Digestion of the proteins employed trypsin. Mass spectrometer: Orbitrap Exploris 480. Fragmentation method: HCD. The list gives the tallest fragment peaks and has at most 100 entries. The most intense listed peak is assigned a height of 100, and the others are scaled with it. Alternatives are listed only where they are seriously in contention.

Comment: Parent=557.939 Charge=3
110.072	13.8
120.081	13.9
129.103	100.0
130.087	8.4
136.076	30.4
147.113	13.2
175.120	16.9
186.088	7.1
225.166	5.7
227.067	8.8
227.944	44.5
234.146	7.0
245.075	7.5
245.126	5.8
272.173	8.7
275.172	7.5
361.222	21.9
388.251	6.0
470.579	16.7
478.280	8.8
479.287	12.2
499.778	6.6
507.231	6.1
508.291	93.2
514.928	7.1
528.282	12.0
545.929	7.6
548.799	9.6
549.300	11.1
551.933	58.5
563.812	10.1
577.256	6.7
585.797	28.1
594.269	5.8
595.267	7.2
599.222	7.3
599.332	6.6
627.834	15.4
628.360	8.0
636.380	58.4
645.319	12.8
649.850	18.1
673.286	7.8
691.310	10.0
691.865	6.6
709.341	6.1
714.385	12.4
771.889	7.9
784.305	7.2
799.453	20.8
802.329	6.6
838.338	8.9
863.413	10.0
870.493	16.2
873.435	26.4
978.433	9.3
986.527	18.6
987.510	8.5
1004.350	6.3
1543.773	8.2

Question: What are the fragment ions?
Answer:
m/z 175.120: y1 +R
m/z 361.222: y3 +VS
m/z 508.291: y4 +F
m/z 636.380: y5 +K
m/z 799.453: y6 +Y
m/z 870.493: y7 +A
m/z 499.778: y8++ +Q
m/z 528.282: y9++ +G
m/z 585.797: y10++ +D
m/z 649.850: y11++ +K
m/z 714.385: y12++ +E
m/z 771.889: y13++ +D
m/z 514.928: y13+++
m/z 245.075: b2 +ED
m/z 802.329: b7
m/z 245.126: y2-NH3
m/z 227.067: b2-H2O
m/z 599.222: b5-H2O
m/z 784.305: b7-H2O
m/z 551.933: p-H2O+++
m/z 186.088: internal GQ
m/z 120.081: immonium F
m/z 136.076: immonium Y

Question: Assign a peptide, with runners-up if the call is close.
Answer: EDEKDGQAYKFVSR
Confidence in the match: very strong, 99%